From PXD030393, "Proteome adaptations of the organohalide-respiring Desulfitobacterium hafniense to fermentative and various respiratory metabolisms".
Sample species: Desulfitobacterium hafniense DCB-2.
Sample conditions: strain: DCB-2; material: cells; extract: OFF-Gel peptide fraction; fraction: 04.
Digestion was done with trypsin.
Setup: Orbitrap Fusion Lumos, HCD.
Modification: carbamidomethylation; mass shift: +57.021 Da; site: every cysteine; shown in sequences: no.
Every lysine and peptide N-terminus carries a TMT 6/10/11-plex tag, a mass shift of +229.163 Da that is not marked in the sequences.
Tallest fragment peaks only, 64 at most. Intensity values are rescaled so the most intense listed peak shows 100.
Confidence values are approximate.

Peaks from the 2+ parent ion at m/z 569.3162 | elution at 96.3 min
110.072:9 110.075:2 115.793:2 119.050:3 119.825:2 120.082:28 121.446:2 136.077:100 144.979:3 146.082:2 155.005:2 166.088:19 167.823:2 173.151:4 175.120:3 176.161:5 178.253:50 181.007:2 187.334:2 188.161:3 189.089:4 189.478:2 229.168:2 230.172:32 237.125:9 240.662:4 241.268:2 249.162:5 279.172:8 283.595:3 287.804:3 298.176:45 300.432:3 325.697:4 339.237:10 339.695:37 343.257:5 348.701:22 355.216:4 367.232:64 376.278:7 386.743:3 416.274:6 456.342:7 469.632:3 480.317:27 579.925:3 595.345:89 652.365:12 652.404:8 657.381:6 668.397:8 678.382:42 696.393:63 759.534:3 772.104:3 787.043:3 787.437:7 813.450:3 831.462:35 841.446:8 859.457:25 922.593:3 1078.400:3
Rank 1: HLDTYLF (prob. 0.98)
Modifications: only the fixed ones | Calculated mass: 1136.6069 Da | Mass error: +9.6 ppm | Matched intensity: 70% | Cleavage: one end was not made by the enzyme
Annotation:
y1	166.088
y2	279.172
b1	367.232
b2	480.317
b3	595.345
b4	696.393
b4(2+)	348.701
b5	859.457
b4-18	678.382
b4-18(2+)	339.695
b5-18	841.446
a1	339.237
a4	668.397
a5	831.462
imm. H	110.072
imm. F	120.082
imm. Y	136.077
cleaved tag	230.172